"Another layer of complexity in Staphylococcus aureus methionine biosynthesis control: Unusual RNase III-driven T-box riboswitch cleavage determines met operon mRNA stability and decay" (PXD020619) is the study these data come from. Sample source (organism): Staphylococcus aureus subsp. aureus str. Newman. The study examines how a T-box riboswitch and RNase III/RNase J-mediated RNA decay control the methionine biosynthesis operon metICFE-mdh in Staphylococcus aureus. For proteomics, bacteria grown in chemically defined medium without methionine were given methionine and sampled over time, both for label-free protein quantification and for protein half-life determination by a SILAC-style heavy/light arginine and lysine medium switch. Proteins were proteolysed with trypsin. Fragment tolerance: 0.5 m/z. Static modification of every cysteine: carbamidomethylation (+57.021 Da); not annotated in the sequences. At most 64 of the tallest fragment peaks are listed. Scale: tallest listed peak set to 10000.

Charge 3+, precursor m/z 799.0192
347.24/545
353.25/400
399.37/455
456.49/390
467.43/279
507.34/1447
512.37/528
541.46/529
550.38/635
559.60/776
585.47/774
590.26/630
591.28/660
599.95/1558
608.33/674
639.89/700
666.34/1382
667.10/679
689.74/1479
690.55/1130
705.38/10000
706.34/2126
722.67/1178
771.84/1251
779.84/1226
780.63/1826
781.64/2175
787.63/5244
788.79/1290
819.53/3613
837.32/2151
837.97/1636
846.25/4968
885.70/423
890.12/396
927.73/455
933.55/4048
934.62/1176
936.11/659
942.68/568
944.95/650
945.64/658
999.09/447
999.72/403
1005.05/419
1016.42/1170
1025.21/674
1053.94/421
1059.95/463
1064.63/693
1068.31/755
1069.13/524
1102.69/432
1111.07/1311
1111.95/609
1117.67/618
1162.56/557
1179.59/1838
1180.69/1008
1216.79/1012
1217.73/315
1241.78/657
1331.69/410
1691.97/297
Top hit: NKGVLDNGSMTVDMNNPTCGDR, near certain
Molecular formula: C93H155N31O37S3
Bond coverage: 12 of 21
Source protein: Nitrogen fixation protein NifU homolog (nifU, A0A0H3K7P3)
Protein positions: 23-44
Taxon: Staphylococcus aureus
Precursor neutral mass: 2394.036 Da
Annotation: y3 347.24, y4 507.34, y5 608.33, y6 705.38, y6++ 353.25, y7 819.53, y8 933.55, y8++ 467.43, y9 1064.63, y10 1179.59, y11++ 639.89, y17++ 942.68, y18++ 999.09, b4 399.37, b5 512.37, b11 1117.67, b11++ 559.60, b12 1216.79, b13 1331.69, b13++ 666.34, b16++ 846.25, b19++ 1025.21, b21++ 1111.07, y5-NH3 591.28, y10-NH3 1162.56, b11-H2O++ 550.38, b12-H2O++ 599.95, b15-H2O++ 779.84, b18-H2O++ 936.11, b16-H2O++ or b16-NH3++ 837.32, y6 13C 706.34, y8 13C 934.62, y10 13C 1180.69, b12 13C 1217.73